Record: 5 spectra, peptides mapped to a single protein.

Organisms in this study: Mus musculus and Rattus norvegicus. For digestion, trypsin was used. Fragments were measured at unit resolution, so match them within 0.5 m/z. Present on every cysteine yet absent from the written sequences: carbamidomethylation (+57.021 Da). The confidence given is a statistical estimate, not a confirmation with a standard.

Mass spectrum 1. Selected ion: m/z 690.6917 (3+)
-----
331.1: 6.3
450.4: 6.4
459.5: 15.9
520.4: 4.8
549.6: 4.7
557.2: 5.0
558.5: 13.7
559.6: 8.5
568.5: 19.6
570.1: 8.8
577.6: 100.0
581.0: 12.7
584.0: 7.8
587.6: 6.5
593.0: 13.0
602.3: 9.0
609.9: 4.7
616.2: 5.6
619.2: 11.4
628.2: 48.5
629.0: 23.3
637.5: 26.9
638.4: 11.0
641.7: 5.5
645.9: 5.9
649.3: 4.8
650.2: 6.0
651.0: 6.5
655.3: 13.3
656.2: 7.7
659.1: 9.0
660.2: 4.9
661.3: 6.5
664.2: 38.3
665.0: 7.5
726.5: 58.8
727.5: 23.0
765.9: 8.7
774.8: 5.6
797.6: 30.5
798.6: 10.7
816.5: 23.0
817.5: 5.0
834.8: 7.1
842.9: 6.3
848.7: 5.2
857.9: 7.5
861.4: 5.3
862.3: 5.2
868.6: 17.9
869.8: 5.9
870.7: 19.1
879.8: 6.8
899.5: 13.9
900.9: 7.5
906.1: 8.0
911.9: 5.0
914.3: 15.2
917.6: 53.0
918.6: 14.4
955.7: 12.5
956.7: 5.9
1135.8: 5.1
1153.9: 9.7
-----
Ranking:
  NHSPSPPVTPTSAAPNLASPK - firm, 99%
Ion assignments: y12^2 577.6, y7 726.5, b9 917.6, y13^2 628.2, b14-H2O^2 664.2, y8 797.6, b13^2 637.5, y7 isotope 727.5, b8 816.5, y12-H2O^2 568.5, b18^2 870.7, y9 868.6, b9^2 459.5, b19^2 914.3, b9 isotope 918.6, b9-H2O 899.5, b11^2 558.5, b12-H2O^2 593.0, y10 955.7, y8 isotope 798.6, y12 1153.9, b12^2 or b6-H2O 602.3, y9 isotope 869.8, y10 isotope 956.7, y16^2 774.8, b8 isotope 817.5

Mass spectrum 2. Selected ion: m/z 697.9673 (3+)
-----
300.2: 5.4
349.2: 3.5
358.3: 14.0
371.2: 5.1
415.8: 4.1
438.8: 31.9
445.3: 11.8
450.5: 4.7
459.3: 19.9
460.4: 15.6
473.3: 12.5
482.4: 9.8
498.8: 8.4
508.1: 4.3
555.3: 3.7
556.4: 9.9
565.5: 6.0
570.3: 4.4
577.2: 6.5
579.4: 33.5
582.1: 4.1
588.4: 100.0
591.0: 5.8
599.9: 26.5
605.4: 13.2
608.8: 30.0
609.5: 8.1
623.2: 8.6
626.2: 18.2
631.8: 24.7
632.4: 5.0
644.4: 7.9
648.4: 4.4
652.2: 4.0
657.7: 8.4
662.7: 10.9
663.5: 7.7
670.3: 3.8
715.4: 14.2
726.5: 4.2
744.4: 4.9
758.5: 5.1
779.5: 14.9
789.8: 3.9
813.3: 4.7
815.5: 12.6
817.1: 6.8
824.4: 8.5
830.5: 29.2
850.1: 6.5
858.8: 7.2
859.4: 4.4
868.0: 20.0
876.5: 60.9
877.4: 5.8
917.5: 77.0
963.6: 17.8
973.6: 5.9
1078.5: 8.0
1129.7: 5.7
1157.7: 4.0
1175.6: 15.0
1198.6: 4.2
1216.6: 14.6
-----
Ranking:
  SRSEPSADSPDSPSSCSPNK - firm, 99%
Ion assignments: y11^2 588.4, b9 917.5, y8 876.5, y11-H2O^2 579.4, y8^2 438.8, b12^2 608.8, b8 830.5, b12-H2O^2 599.9, y12^2 631.8, b17^2 868.0, b9^2 459.3, y9 963.6, y11 1175.6, y7 779.5, b12 1216.6, b7 715.4, y3 358.3, y5 605.4, b16-H2O^2 815.5, y4 445.3, b11-H2O^2 556.4, y9^2 482.4, b16^2 824.4, b10-H2O^2 498.8, b13^2 657.7, y10 1078.5, b6 644.4, y16^2 817.1, b11^2 565.5, b19^2 973.6, y8 isotope 877.4, b11 1129.7, b15^2 744.4, b8-NH3 813.3, b13-H2O^2 648.4, b12-H2O 1198.6, b8^2 415.8

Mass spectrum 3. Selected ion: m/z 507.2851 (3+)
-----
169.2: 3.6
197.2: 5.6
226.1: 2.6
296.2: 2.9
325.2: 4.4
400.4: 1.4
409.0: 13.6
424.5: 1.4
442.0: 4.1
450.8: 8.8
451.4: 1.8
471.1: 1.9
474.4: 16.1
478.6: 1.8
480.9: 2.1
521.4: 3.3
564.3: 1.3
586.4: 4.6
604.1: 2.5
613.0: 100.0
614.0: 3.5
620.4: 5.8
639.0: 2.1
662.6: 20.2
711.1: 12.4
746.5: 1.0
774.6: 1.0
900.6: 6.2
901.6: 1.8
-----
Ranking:
  VPVPQVPGCSVRPK - firm, 99%
Ion assignments: y11^2 613.0, y12^2 662.6, y13^3 474.4, y11^3 409.0, y13^2 711.1, y8^2 450.8, y8 900.6, b6 620.4, b2 197.2, y5 586.4, a2 169.2, b5 521.4, b3 296.2, y2-H2O 226.1, b12^2 639.0, y8 isotope 901.6, y3 400.4, b8 774.6

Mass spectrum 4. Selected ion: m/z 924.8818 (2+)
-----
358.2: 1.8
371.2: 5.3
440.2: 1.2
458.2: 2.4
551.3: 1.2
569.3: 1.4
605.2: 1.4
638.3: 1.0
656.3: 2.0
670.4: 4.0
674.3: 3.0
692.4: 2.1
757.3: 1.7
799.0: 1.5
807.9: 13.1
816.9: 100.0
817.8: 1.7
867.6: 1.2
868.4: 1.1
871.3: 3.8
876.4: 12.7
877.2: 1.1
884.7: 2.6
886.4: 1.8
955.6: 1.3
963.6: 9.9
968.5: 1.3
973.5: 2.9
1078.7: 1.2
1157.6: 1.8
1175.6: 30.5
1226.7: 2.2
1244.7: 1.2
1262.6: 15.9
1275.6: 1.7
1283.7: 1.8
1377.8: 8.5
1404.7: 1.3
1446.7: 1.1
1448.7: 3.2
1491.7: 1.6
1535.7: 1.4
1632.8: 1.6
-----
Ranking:
  SEPSADSPDSPSSCSPNK - firm, 99%
Ion assignments: y16^2 816.9, y11 1175.6, y12 1262.6, y16-H2O^2 807.9, y8 876.4, y9 963.6, y13 1377.8, y14 1448.7, b10 973.5, b13-H2O 1226.7, y6 692.4, b7-H2O 656.3, b9 886.4, b15 1491.7, b6-H2O 569.3, y8 isotope 877.2

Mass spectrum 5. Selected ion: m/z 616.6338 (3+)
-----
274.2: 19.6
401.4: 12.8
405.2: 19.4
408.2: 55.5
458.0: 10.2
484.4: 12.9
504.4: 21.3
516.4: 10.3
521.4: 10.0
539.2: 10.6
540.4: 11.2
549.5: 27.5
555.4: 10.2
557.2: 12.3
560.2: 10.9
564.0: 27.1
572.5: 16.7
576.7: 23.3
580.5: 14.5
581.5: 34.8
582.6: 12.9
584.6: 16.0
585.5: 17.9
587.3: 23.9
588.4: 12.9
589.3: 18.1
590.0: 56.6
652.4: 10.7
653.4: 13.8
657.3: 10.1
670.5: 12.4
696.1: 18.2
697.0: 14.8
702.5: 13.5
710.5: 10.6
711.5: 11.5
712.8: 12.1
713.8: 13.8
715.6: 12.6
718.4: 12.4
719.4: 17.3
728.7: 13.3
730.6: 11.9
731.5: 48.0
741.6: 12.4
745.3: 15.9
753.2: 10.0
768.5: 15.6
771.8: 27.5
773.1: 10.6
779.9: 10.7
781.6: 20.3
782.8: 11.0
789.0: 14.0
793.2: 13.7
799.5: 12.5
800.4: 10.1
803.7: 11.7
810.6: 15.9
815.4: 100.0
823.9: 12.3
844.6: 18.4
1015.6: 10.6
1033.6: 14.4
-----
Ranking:
  NSGAGAVLFSEPSAQEQR - firm, 99%
Ion assignments: y7 815.4, y10^2 590.0, y7^2 408.2, y13^2 731.5, y12^2 696.1, b11 1033.6, y6 718.4, b7 557.2, y16^2 823.9, y4 560.2, b8-H2O 652.4, b7-H2O 539.2, y9^2 516.4

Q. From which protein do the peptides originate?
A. NHS-like protein 1 (Nhsl1, Q8CAF4, Mus musculus).